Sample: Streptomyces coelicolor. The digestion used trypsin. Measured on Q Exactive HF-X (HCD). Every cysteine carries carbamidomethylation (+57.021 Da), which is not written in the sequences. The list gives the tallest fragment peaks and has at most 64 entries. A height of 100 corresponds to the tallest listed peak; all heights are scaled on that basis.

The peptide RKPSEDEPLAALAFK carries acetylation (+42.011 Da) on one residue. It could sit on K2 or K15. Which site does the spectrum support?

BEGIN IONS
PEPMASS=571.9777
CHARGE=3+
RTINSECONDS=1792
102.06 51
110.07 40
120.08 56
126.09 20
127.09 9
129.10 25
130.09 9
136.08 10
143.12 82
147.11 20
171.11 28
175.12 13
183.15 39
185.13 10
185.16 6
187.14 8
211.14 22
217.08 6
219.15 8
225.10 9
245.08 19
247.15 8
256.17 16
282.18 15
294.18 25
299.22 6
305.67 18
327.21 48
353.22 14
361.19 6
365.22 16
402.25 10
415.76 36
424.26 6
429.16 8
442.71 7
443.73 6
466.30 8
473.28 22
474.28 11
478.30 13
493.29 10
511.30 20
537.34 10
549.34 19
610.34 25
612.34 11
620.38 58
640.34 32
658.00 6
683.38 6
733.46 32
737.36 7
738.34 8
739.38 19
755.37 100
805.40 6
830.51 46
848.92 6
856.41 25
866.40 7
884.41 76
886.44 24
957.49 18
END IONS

The signal assigned to y6 at 620.38, b6 at 755.37 and b7 at 884.41 is compatible with K2 and not with K15. Site = K2; peptide = RK(ac)PSEDEPLAALAFK.

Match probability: 99%
Marked peaks: E immonium 102.06, F immonium 120.08, K(ac)-17 immonium 126.09, y1-18 129.10, y1-17 130.09, K(ac) immonium 143.12, y1 147.11, int PL-28 183.15, int LA 185.13, int PL 211.14, int SE 217.08, int ED 245.08, b4-18^2 247.15, int LAA 256.17, int PLA 282.18, y2 294.18, a2 299.22, b2 327.21, int PLAA 353.22, y3 365.22, y8^2 415.76, int PSED 429.16, b7^2 442.71, int PLAAL 466.30, y4 478.30, b4-18 493.29, b4 511.30, int PLAALA 537.34, y5 549.34, a5 612.34, y6 620.38, b5 640.34, y7 733.46, b6-18 737.36, b6-17 738.34, b6 755.37, y8 830.51, a7 856.41, b7-18 866.40, b7 884.41